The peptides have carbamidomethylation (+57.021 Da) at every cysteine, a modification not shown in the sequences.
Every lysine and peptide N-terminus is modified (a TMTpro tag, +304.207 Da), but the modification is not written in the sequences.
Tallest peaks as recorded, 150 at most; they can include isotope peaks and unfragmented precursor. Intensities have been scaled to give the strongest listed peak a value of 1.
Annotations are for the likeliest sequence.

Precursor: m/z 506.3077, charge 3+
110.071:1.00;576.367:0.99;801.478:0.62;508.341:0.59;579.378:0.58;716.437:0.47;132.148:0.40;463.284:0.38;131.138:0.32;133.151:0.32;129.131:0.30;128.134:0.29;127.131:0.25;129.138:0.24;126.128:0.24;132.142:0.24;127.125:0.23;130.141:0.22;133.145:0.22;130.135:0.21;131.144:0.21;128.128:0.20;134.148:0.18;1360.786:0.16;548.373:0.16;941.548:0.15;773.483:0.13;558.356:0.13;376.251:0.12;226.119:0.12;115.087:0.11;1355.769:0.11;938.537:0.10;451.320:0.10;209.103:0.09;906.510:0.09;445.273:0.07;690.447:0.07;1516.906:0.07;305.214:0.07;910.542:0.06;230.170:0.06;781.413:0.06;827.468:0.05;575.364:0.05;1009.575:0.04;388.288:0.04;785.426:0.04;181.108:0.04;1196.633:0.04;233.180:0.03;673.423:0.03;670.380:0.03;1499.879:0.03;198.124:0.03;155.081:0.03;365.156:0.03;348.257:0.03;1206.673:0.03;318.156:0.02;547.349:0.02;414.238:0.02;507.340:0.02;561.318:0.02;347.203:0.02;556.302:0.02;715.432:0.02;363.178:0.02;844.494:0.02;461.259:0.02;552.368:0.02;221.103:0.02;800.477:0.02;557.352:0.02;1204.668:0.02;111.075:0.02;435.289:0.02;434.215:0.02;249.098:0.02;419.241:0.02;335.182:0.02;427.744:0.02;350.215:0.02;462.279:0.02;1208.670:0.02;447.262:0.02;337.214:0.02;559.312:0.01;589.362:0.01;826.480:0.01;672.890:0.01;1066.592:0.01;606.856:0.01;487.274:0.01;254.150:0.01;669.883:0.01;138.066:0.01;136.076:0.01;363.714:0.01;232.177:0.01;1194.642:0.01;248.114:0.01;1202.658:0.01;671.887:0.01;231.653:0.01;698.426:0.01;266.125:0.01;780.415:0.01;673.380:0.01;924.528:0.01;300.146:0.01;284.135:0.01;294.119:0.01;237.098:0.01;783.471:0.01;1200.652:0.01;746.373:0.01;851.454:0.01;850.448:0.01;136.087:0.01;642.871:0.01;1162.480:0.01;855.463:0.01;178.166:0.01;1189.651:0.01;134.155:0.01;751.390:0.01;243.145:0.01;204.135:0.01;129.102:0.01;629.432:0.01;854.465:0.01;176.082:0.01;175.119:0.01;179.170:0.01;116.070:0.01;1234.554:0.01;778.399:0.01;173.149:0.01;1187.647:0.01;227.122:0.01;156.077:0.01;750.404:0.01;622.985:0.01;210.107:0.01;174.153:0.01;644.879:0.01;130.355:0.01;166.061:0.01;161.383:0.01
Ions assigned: 451.32 is y1, 508.34 is y2, 579.38 is y3, 716.44 is y4, 844.49 is y5, 941.55 is y6, 376.25 is b1, 463.28 is b2, 576.37 is b3, 673.42 is b4, 801.48 is b5, 938.54 is b6, 1009.58 is b7, 1066.59 is b8, 698.43 is y4-H2O, 827.47 is y5-NH3, 414.24 is y5-NH3^2, 924.53 is y6-NH3, 445.27 is b2-H2O, 558.36 is b3-H2O, 783.47 is b5-H2O, 461.26 is b6-NH3^2, 348.26 is a1, 435.29 is a2, 548.37 is a3, 773.48 is a5, 910.54 is a6, 1516.91 is prec, 181.11 is internal-HA-CO, 198.12 is internal-PQ-CO, 209.10 is internal-HA, 226.12 is internal-PQ, 266.13 is internal-QH, 363.18 is internal-PQH, 434.22 is internal-PQHA, 110.07 is imm. H, 305.21 is cleaved tag, 126.13 is reporter ion, 127.13 is reporter ion, 127.13 is reporter ion, 128.13 is reporter ion, 128.13 is reporter ion, 129.13 is reporter ion, 129.14 is reporter ion, 130.14 is reporter ion, 130.14 is reporter ion, 131.14 is reporter ion, 131.14 is reporter ion, 132.14 is reporter ion, 132.15 is reporter ion, 133.15 is reporter ion, 133.15 is reporter ion, 134.15 is reporter ion, 134.16 is reporter ion, 111.08 is imm. H 13C, 210.11 is internal-HA 13C, 227.12 is internal-PQ 13C
Possible identities:
1) ASLPQHAGK - very strong
Mass error: -0.4 ppm
Share of listed intensity explained: 85%
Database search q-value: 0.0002
Source protein: Nucleolar and coiled-body phosphoprotein 1 (Nolc1, P41777)
Protein positions: 112-120
Species: Rattus norvegicus
Measured neutral mass: 1515.901 Da
Residues whose order the peaks leave open: none

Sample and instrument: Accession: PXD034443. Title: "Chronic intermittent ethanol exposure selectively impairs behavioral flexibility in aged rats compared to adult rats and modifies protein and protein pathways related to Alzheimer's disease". The sample material stems from Rattus norvegicus. The protease used was trypsin. Note that the instrument was Q Exactive HF.